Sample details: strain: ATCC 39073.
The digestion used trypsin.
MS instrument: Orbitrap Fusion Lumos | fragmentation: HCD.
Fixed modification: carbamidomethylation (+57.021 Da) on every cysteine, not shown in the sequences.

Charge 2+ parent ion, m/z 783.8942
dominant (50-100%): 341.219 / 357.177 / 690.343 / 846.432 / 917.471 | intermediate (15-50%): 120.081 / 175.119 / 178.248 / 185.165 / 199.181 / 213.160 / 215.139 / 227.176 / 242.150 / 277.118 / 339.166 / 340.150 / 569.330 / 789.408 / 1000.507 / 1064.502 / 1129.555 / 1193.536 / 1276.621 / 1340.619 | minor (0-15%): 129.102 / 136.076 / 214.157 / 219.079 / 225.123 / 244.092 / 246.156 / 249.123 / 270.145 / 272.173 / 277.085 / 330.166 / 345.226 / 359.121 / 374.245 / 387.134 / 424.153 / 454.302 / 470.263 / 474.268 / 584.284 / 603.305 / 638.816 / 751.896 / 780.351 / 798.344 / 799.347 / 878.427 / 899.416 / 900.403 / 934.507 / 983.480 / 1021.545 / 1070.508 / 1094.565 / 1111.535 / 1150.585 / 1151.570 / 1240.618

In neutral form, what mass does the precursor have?
That works out to 1565.774 Da: (m/z − 1.00728) × 2.

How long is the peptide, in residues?
Number of residues: 14.

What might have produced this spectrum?
ILFEM[Oxidation]AGVSEEVAR
Estimated confidence: almost certain

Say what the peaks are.
y(1)	175.119
y(2)	246.156
y(3)	345.226
y(4)	474.268
y(5)	603.305
y(6)	690.343
y(7)	789.408
y(8)	846.432
y(9)	917.471
y(10)	1064.502
y(12)	1340.619
b(2)	227.176
b(3)	374.245
y(10)-CH4SO	1000.507
y(11)-CH4SO	1129.555
y(12)-CH4SO	1276.621
a(2)	199.181
precursor-CH4SO++	751.896
internal FEM[Oxidation]	424.153
immonium F	120.081

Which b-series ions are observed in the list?
b2 and b3.